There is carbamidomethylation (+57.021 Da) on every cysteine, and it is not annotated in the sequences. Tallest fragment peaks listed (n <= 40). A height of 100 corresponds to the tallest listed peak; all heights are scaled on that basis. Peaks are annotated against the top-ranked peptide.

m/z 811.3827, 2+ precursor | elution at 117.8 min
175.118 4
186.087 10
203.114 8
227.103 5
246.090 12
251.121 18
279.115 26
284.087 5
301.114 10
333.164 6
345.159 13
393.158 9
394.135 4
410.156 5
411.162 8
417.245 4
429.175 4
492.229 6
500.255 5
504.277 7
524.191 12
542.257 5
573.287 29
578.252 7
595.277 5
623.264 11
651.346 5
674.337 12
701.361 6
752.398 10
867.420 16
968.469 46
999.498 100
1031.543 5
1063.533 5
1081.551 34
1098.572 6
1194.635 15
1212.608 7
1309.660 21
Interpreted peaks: 227.103 [int PE] | 246.090 [int MN] | 251.121 [a2+] | 279.115 [b2+] | 345.159 [int MNV] | 393.158 [int FMN] | 410.156 [b3+] | 492.229 [int FMNV] | 500.255 [y9++] | 524.191 [b4+] | 573.287 [y5+] | 623.264 [b5+] | 674.337 [y6+] | 999.498 [y9+] | 1081.551 [y10-NH3+] | 1098.572 [y10+] | 1212.608 [y11+]
Top hit: MFMNVPEVTPEEAK
Match probability: 90%
Modified residues: none | Monoisotopic mass: 1620.7528 Da | Intensity explained: 59% | Bonds covered: 6 of 13 | Protein: Rhodanese domain-containing protein (aq_477, O66774) | Residues: 1-14 | Precursor neutral mass: 1620.751 Da | Order taken from the database: M1-F2, P6-V8, P10-K14

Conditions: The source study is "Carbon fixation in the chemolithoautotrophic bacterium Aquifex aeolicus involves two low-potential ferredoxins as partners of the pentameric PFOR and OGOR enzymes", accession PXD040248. The sample material stems from Aquifex aeolicus. Shotgun proteomic profiling of the chemolithoautotrophic hyperthermophile Aquifex aeolicus grown on hydrogen, thiosulfate and CO2, to check which carbon fixation enzymes (reverse TCA cycle, putative Wood-Ljungdahl-like pathway) are produced. These two runs are duplicate total-protein extracts prepared with the S-Trap method; there is no experimental contrast. Sample conditions: strain: VF5; material: cells; medium: SME mineral medium with thiosulfate under H2/CO2; time: late exponential phase; extract: total protein extract (5% SDS), S-Trap digestion. Protein cleavage by trypsin. MS/MS on Q Exactive, fragmentation by HCD.